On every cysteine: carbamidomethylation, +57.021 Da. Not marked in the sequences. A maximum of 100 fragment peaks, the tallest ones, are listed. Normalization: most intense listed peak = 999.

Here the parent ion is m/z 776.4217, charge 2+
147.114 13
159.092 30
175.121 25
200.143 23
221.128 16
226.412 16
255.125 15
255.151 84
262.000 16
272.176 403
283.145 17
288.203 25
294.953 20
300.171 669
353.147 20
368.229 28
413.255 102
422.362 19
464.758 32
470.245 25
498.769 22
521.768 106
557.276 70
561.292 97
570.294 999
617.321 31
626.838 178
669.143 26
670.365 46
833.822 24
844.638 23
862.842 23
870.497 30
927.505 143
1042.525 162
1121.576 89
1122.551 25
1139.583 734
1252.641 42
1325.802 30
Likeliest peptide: WLLPN(deam)GTVLSHASR
Posterior probability: 0.99
Not ruled out: nothing close
Modified residues: deamidation on N5
Elemental formula: C70H110N20O20
Intensity explained: 87%
Backbone bonds with an ion: 8 of 13
From protein: Leucine-rich repeat-containing protein 4 (LRRC4, Q9HBW1)
Explained peaks:
y1	175.121
y4	470.245
y5	557.276
y6	670.365
y9	927.505
y10	1042.525
y10 2+	521.768
y11	1139.583
y11 2+	570.294
y12 2+	626.838
b2	300.171
b3	413.255
y11-H2O	1121.576
y11-NH3	1122.551
y11-H2O 2+	561.292
a2	272.176
immonium W	159.092

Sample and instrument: Source organism: Homo sapiens. The proteins were cleaved with trypsin. The method of fragmentation was HCD.